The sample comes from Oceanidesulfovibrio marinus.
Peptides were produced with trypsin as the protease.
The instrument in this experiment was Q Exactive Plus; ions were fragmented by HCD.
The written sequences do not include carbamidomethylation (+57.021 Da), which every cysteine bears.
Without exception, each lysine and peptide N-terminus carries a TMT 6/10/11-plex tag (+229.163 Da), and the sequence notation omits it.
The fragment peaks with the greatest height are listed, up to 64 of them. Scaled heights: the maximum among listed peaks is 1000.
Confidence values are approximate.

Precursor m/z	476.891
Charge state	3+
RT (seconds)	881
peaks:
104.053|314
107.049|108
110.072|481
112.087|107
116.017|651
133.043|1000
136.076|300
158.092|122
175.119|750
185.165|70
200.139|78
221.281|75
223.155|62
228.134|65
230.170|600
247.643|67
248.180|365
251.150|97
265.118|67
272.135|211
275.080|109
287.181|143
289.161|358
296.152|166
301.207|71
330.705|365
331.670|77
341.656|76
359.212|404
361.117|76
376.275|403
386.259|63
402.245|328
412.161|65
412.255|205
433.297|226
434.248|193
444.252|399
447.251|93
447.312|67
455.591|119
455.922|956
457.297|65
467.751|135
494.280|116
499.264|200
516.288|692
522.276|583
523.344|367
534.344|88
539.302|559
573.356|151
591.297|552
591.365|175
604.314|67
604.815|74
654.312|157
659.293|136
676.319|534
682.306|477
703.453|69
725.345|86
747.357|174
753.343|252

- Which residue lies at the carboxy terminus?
  Arginine [R].

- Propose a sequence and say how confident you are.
  1. EYCACNINR, 99%

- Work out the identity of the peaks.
  immonium R-17: 112.087
immonium C(cam): 133.043
immonium Y: 136.076
y1-17: 158.092
y1: 175.119
whole tag: 230.170
y2-17: 272.135
y2: 289.161
b1: 359.212
y3: 402.245
a2: 494.280
y4-17: 499.264
y4: 516.288
b2: 522.276
a3: 654.312
y5-17: 659.293
y5: 676.319
b3: 682.306
a4: 725.345
y6: 747.357
b4: 753.343